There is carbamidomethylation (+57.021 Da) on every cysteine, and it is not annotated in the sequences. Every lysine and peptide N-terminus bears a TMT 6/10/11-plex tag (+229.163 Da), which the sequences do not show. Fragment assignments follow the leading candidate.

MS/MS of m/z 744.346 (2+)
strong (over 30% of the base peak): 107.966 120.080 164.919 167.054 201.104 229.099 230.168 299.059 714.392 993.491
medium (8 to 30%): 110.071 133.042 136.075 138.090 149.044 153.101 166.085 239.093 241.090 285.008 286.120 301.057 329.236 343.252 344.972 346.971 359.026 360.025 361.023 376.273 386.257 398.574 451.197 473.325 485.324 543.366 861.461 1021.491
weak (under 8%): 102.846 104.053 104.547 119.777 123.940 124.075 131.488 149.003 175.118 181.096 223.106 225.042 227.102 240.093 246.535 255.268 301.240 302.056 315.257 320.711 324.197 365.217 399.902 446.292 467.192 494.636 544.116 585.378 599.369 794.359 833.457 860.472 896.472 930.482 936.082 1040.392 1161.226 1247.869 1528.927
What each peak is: {"166.09": "y1", "223.11": "y2", "467.19": "y4", "329.24": "b1", "386.26": "b2", "485.32": "b3", "599.37": "b4", "714.39": "b5", "861.46": "b6", "1021.49": "b7", "301.24": "a1", "993.49": "a7", "104.05": "immonium M", "120.08": "immonium F", "133.04": "immonium C(cam)", "230.17": "tag ion"}
Sequence: VGVNDFCPM(+15.99)GF, probability 70% / VGVNDFCP(+15.99)MGF, probability 30%
The fragments leave the site open.
From protein: Biglycan (BGN, P21810)

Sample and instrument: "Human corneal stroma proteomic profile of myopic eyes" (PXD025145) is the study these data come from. Sampled organism(s): Homo sapiens. Conditions of this sample: run type: fraction series; material: corneal stroma tissue (surgical lenticule); clinical group: myopia; tmt channels: low myopia (3 pools) and high myopia (3 pools); fraction: fraction 11. Digestion of the proteins employed trypsin. Fragmentation by HCD; spectra measured on Q Exactive.